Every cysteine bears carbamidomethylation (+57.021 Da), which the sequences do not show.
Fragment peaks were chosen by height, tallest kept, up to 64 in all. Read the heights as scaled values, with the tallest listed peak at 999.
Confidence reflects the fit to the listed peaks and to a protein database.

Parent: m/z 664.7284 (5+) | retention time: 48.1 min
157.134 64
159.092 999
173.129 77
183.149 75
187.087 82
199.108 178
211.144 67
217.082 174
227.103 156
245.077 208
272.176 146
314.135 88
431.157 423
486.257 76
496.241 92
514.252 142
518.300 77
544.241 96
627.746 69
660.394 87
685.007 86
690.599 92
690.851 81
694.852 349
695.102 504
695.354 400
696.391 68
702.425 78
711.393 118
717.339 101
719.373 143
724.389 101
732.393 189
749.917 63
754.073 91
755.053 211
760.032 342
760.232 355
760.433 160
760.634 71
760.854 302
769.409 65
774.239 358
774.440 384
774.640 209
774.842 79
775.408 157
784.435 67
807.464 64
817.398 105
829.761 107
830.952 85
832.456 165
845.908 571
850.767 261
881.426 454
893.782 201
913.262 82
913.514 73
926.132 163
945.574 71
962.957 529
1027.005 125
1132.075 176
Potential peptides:
#1 DEWLPESSLPIKYAGLSTCFRQEVGSHGR (0.90)
Mods: only the fixed ones | Chemical formula: C146H223N41O46S | Explained intensity: 50% | Backbone bonds with an ion: 13 of 28 | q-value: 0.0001 | Neutral mass: 3318.606 Da | Residues the ladder does not order: D1-E2, S7-L9, P10-I11, T18-R29
Annotation: 159.092 -> W immonium, 845.908 -> y_15²⁺, 962.957 -> y_17²⁺, 881.426 -> y_16²⁺, 431.157 -> b_3, 760.854 -> y_13²⁺, 850.767 -> y_23³⁺, 755.053 -> y_20³⁺, 245.077 -> b_2, 893.782 -> y_24³⁺, 199.108 -> int PE-CO, 1132.075 -> y_20²⁺, 217.082 -> a_2, 926.132 -> y_25³⁺, 227.103 -> int PE, 514.252 -> int PESSL, 1027.005 -> y_18²⁺, 817.398 -> y_14²⁺, 717.339 -> y_12²⁺, 544.241 -> b_4, 314.135 -> int PES, 685.007 -> y_18³⁺, 183.149 -> int LP-CO, 211.144 -> int LP

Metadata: Species: Drosophila melanogaster. Ovaries lysed in SDS, acetone precipitated, urea denatured, reduced, alkylated, trypsin digested; biotinylated peptides enriched on streptavidin beads and eluted with acetonitrile/TFA; label-free LC-MS/MS on Orbitrap Eclipse. Sample conditions: material: ovary; genotype: transgenic Zucchini-TurboID; treatment: bait: Zucchini-TurboID; extract: streptavidin-enriched biotinylated peptides. Cleavage enzyme: trypsin. Instrument: Orbitrap Eclipse; fragmentation: HCD.